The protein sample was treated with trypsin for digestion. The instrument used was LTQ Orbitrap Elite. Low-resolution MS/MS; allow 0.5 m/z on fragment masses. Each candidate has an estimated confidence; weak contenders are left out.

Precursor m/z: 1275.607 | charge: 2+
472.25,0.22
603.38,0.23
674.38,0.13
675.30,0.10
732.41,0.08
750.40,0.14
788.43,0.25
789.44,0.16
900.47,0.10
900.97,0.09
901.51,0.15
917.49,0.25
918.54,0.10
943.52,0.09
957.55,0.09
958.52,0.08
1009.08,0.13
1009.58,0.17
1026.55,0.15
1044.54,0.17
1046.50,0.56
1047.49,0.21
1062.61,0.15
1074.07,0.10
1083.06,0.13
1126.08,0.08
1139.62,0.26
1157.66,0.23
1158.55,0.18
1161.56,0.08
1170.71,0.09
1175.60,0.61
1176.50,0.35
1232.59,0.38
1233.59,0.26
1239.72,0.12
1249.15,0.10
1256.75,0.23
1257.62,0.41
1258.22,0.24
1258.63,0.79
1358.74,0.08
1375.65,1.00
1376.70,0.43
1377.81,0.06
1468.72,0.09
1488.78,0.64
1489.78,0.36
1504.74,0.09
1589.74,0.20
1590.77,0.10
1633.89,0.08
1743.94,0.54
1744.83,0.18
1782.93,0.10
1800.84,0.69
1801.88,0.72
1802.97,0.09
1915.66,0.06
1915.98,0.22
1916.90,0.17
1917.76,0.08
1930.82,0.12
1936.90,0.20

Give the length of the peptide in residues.
24 residues.

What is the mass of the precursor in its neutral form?
First m/z − 1.00728, then × 2: 2549.199 Da.

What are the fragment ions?
1375.65: y12 | 1258.63: y11-H2O | 1801.88: y17 M+1 | 1800.84: y17 | 1488.78: y13 | 1175.60: b12 or y10 | 1046.50: y9 | 1743.94: y16 | 1376.70: y12 M+1 | 1489.78: y13 M+1 | 917.49: y8 | 788.43: y7 | 1256.75: b13-H2O | 603.38: y5 | 1157.66: b12-H2O | 472.25: y4 | 1915.98: y18 | 1047.49: y9 M+1 | 1589.74: y14 | 1916.90: y18 M+1 | 1044.54: b11-H2O | 1062.61: b11 | 750.40: b7 | 1009.08: y19²⁺ | 674.38: y6 | 918.54: y8 M+1 | 900.47: y8-NH3 | 1782.93: y17-H2O | 1590.77: y14 M+1 | 900.97: y17²⁺ | 943.52: b10-H2O | 1504.74: b15 | 1126.08: y21²⁺ | 1633.89: b16 | 732.41: b7-H2O

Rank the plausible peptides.
VLSSFTDGPGTLVTEEENAMEAPR [99%]

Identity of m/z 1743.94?
The peak at m/z 1743.94 comes from y16, that is, the last 16 residues (PGTLVTEEENAMEAPR), charge 1+.